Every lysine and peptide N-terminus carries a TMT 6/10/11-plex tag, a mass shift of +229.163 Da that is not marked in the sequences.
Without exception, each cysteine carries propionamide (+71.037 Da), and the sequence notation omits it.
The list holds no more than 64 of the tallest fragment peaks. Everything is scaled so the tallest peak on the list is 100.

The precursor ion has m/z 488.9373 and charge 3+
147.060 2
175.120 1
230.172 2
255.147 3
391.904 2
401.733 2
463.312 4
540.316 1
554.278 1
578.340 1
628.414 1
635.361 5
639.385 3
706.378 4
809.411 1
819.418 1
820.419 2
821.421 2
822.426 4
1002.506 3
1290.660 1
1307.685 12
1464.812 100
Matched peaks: 463.312 -> y2+ +SK, 578.340 -> y3+ +D, 635.361 -> y4+ +G, 809.411 -> y5+ +C, 1002.506 -> b7+, 540.316 -> b3-NH3+, 639.385 -> b4-NH3+, 1464.812 -> precursor+, 230.172 -> cleaved tag
Sequence: RGNVCGDSK
Assignment confidence: 90%
Molecular formula: C54[13C]8H107N17[15N]2O19S; Share of listed intensity explained: 76%; Bonds covered: 4 of 8; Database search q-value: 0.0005; Protein match: Elongation factor 1-alpha 2 (Eef1a2, P62631); Residues: 322-330; Species: Mus musculus; Precursor neutral mass: 1463.790 Da

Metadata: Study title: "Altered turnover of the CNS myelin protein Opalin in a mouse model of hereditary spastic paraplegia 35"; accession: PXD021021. The sample was prepared from Mus musculus. Conditions of this sample: material: brain myelin; mixed conditions: wild type and FA2H knockout at 6, 13 and 17 months. The peptides result from digestion with trypsin. Measurements were performed with LTQ Orbitrap Velos as the instrument. These are deconvoluted peaks, so an ion of higher charge, the precursor included, can appear at its 1+ m/z.